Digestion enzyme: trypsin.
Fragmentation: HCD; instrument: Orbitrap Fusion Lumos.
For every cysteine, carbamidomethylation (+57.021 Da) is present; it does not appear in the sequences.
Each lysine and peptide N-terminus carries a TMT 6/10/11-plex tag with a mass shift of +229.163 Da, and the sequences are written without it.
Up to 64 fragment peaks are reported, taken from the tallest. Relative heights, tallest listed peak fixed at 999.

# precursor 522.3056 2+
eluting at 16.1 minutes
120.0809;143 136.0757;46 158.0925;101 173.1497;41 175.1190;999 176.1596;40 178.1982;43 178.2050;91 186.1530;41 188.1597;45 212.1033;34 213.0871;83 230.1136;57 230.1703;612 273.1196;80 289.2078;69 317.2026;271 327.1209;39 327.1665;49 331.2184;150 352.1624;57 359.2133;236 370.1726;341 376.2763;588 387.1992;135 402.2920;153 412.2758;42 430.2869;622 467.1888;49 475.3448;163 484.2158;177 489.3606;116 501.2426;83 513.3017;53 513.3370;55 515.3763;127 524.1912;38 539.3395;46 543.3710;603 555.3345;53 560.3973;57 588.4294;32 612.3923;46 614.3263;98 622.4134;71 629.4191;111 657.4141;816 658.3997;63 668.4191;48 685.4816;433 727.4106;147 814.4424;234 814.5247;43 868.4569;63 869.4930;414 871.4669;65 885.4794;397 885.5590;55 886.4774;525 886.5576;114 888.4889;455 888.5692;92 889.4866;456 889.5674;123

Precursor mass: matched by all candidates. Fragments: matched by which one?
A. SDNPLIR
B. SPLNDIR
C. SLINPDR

C, i.e. SLINPDR. Matched b and y fragment ions: 5 for A, 4 for B and 10 for C.

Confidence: 98%
Interpreted peaks:
175.12,y1
387.20,y3
501.24,y4
614.33,y5
727.41,y6
317.20,b1
430.29,b2
543.37,b3
657.41,b4
869.49,b6
158.09,y1-17
273.12,y2-17
370.17,y3-17
484.22,y4-17
412.28,b2-18
289.21,a1
402.29,a2
515.38,a3
629.42,a4
513.30,precursor-18^2
212.10,int NP
213.09,int PD
230.17,whole tag